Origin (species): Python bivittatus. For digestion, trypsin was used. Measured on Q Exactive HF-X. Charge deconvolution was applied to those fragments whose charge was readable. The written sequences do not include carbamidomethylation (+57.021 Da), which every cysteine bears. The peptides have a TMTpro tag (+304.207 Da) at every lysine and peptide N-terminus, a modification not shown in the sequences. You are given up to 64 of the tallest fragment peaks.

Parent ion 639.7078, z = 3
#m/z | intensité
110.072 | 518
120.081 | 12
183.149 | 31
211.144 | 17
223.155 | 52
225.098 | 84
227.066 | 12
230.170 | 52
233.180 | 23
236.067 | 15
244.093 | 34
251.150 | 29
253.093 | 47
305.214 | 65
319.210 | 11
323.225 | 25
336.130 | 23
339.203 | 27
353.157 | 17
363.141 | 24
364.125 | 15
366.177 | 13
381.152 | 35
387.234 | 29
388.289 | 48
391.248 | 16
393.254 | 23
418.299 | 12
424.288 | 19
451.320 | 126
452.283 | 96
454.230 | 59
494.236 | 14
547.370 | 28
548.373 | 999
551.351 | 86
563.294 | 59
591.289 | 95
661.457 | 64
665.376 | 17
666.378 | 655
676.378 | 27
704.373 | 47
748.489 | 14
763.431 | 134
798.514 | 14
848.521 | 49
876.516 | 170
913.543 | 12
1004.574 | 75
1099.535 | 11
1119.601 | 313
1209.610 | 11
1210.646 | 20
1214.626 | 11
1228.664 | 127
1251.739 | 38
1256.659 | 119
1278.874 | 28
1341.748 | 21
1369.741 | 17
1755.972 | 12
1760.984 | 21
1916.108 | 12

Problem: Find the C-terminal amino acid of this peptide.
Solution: Lysine, symbol K.

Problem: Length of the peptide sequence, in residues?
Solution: 11 residues.

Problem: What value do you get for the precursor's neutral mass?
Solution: 1916.102 Da. Working: subtract the proton mass 1.00728 from the m/z, then multiply by 3.

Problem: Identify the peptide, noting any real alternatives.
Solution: FVDPIQDHIPK [99%]

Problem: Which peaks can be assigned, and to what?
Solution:
m/z 110.07: Imm-H
m/z 120.08: Imm-F
m/z 183.15: int PI-CO
m/z 211.14: int PI
m/z 223.16: int HI-CO
m/z 225.10: int DH-CO
m/z 244.09: int QD
m/z 251.15: int HI
m/z 253.09: int DH
m/z 305.21: intact tag
m/z 339.20: int PIQ
m/z 366.18: int DHI
m/z 381.15: int QDH
m/z 391.25: y4-NH3++
m/z 424.29: a1
m/z 451.32: y1
m/z 452.28: b1
m/z 454.23: int DPIQ
m/z 494.24: int IQDH
m/z 548.37: y2
m/z 551.35: b2
m/z 591.29: int PIQDH
m/z 661.46: y3
m/z 666.38: b3
m/z 704.37: int PIQDHI
m/z 763.43: b4
m/z 798.51: y4
m/z 848.52: a5
m/z 876.52: b5
m/z 913.54: y5
m/z 1004.57: b6
m/z 1119.60: b7
m/z 1228.66: a8
m/z 1251.74: y8
m/z 1256.66: b8
m/z 1341.75: a9
m/z 1369.74: b9

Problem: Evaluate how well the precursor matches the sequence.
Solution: The error is -0.1 ppm relative to the theoretical m/z of 639.7078.

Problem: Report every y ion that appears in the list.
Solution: y1, y2, y3, y4, y5 and y8.